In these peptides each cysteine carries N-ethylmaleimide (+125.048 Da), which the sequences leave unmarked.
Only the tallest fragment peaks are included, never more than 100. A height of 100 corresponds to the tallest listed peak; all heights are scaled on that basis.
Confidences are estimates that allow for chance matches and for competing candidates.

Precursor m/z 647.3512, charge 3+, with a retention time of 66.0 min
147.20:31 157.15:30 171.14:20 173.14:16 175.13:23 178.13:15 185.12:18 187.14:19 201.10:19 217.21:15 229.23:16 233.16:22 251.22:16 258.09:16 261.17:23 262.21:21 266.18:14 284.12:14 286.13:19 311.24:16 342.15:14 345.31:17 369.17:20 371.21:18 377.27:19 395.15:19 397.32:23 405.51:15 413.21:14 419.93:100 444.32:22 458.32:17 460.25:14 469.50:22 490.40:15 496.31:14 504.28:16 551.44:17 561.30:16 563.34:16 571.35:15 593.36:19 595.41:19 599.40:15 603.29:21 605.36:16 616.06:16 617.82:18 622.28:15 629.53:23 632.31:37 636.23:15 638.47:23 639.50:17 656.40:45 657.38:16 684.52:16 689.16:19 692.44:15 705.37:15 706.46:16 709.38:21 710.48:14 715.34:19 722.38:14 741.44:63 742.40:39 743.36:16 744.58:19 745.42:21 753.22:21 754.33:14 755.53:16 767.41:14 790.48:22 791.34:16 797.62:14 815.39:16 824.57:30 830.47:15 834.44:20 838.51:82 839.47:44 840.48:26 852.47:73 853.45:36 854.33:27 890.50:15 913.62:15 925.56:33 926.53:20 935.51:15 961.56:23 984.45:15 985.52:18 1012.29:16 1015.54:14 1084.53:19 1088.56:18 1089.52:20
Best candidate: (+42.01)-KLEEGGPVYSPPAEVVVK
Match confidence: very likely
PTMs: acetylation on the N-terminus
Monoisotopic mass: 1939.0302 Da
Error: +0.8 ppm
Backbone bonds with an ion: 14 of 17
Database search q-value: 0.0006
Taxon: Homo sapiens
Order not shown by the fragments: E4-G5, P12-A13
Matched peaks:
147.20	y1
171.14	b1
266.18	b2-H2O
284.12	b2
345.31	y3
377.27	b7^2
413.21	b3
419.93	y8^2
444.32	y4
599.40	b5
656.40	b6
657.38	b6 isotope
684.52	b13^2
741.44	y7
742.40	y7 isotope
834.44	b8-H2O
838.51	y8
839.47	y8 isotope
852.47	b8
853.45	b8 isotope
925.56	y9
926.53	y9 isotope
1015.54	b9
1088.56	y10

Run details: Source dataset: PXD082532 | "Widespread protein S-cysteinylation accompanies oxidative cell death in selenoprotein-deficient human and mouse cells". Organisms in this study: Homo sapiens and Mus musculus. In situ TCA precipitation, lysis with NEM thiol blocking, acetone re-precipitation, in-gel trypsin digestion; C18 nanoLC 130-min gradient, Orbitrap Fusion Lumos with FAIMS (-40/-55/-70 V), DDA with HCD and ion-trap MS2. The sample: extract: in-gel tryptic digest. Protein digestion was performed with trypsin. Data were collected with HCD fragmentation on Orbitrap Fusion Lumos. The fragment scans are low resolution (about ±0.5 m/z).